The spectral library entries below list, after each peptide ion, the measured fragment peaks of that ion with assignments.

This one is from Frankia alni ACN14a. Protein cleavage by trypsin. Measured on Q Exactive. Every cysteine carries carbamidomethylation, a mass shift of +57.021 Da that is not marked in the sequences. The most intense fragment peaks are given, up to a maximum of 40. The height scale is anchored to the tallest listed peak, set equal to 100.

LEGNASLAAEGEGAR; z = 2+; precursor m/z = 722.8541
- 112.0761 | 33
- 136.0757 | 10
- 172.0716 | 11 (int(GN))
- 175.1194 | 26 (y1)
- 211.1442 | 23
- 215.1390 | 45 (a2)
- 221.1288 | 8
- 235.1441 | 8
- 239.1387 | 17
- 243.1086 | 9 (int(GNA))
- 243.1345 | 35 (b2)
- 283.1037 | 10 (int(EGN-18))
- 301.1149 | 9 (int(EGN))
- 303.1776 | 20 (y3)
- 310.1758 | 15
- 354.1411 | 8
- 369.1764 | 10
- 372.1507 | 11 (int(EGNA))
- 408.1877 | 7
- 440.2153 | 11
- 485.2354 | 11 (b5)
- 489.2411 | 31 (y5)
- 537.2338 | 9
- 549.3008 | 11
- 618.2844 | 19 (y6)
- 681.3431 | 10
- 689.3221 | 55 (y7)
- 704.3830 | 8
- 760.3605 | 100 (y8)
- 873.4420 | 46 (y9)
- 915.5101 | 11
- 960.4744 | 78 (y10)
- 963.4389 | 10
- 1031.5138 | 25 (y11)
- 1034.4741 | 9
- 1135.5271 | 8
- 1145.5546 | 8 (y12)
- 1202.5764 | 38 (y13)
- 1206.5740 | 15
- 1207.5585 | 9
Confidence: 99%

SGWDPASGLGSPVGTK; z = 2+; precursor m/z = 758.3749
- 110.0718 | 5
- 129.1024 | 14 (y1-18)
- 130.0654 | 8
- 136.0760 | 12
- 141.1024 | 11 (int(PA-28))
- 145.0611 | 9 (b2)
- 147.1131 | 7 (y1)
- 159.0918 | 84 (imm(W))
- 169.0974 | 15 (int(PA))
- 175.1196 | 10
- 187.0870 | 16
- 213.0873 | 6 (int(DP))
- 244.1091 | 7 (int(GW))
- 256.1295 | 7 (int(PAS))
- 284.1252 | 6 (int(DPA))
- 285.0870 | 20
- 299.0623 | 11
- 302.1133 | 30 (int(WD))
- 305.1820 | 14 (y3)
- 331.1397 | 28 (b3)
- 339.2038 | 5
- 359.0267 | 7
- 359.1341 | 11 (int(GWD))
- 428.1560 | 5 (b4-18)
- 446.1670 | 38 (b4)
- 485.3091 | 20
- 501.3038 | 40 (y5)
- 526.7906 | 11 (y12-18^2+)
- 535.7957 | 36 (y12^2+)
- 588.3361 | 10 (y6)
- 614.2545 | 5 (b6)
- 645.3574 | 34 (y7)
- 815.4630 | 31 (y9)
- 884.4896 | 5 (y10-18)
- 889.3954 | 6
- 902.4948 | 45 (y10)
- 973.5328 | 19 (y11)
- 1052.5751 | 10 (y12-18)
- 1070.5847 | 100 (y12)
- 1185.6132 | 19 (y13)
Confidence: 99%